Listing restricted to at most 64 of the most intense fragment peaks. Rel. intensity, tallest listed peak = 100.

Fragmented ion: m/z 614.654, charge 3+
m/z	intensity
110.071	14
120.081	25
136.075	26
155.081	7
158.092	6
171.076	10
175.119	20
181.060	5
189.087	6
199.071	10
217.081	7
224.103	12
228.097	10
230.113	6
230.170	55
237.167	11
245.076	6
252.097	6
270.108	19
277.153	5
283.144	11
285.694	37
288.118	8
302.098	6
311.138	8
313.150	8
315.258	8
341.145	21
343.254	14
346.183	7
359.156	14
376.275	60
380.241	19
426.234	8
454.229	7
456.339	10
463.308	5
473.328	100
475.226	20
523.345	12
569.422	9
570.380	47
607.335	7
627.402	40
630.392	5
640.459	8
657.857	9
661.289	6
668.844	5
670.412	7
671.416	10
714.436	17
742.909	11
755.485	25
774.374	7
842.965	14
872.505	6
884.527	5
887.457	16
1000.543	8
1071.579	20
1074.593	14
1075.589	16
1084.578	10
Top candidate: ESAAIYFTSGTSGPPK[+229.1629]
Confidence: confident
Mods: a TMT 6/10/11-plex tag on K16 | From protein: Acyl-coenzyme A synthetase ACSM2, mitochondrial (Acsm2, Q8K0L3) | Protein positions: 214-229 | Observed mass: 1840.940 Da | Residues the ladder does not order: E1-S2, I5-S9, G10-T11
Fragment assignments:
110.071	14	n/a
120.081	25	immonium F
136.075	26	immonium Y
155.081	7	int. GP
158.092	6	n/a
171.076	10	n/a
175.119	20	n/a
181.060	5	n/a
189.087	6	a2
199.071	10	b2-18
217.081	7	b2
224.103	12	n/a
228.097	10	n/a
230.113	6	int. SAA
230.170	55	cleaved tag
237.167	11	y2^2
245.076	6	n/a
252.097	6	n/a
270.108	19	b3-18
277.153	5	int. IY
283.144	11	int. YF-28
285.694	37	y3^2
288.118	8	b3
302.098	6	n/a
311.138	8	int. YF
313.150	8	n/a
315.258	8	n/a
341.145	21	b4-18
343.254	14	n/a
346.183	7	n/a
359.156	14	b4
376.275	60	y1
380.241	19	n/a
426.234	8	n/a
454.229	7	b5-18
456.339	10	n/a
463.308	5	n/a
473.328	100	y2
475.226	20	n/a
523.345	12	n/a
569.422	9	n/a
570.380	47	y3
607.335	7	n/a
627.402	40	y4
630.392	5	n/a
640.459	8	n/a
657.857	9	n/a
661.289	6	n/a
668.844	5	n/a
670.412	7	n/a
671.416	10	n/a
714.436	17	y5
742.909	11	n/a
755.485	25	n/a
774.374	7	n/a
842.965	14	n/a
872.505	6	y7
884.527	5	n/a
887.457	16	n/a
1000.543	8	n/a
1071.579	20	n/a
1074.593	14	n/a
1075.589	16	n/a
1084.578	10	n/a

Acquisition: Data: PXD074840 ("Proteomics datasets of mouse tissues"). organism=Mus musculus. Recorded for this sample: strain: C57BL/6N; sex: male and female mixed in TMT set. The protease here was trypsin. Spectra were recorded on Orbitrap Exploris 240 using HCD fragmentation.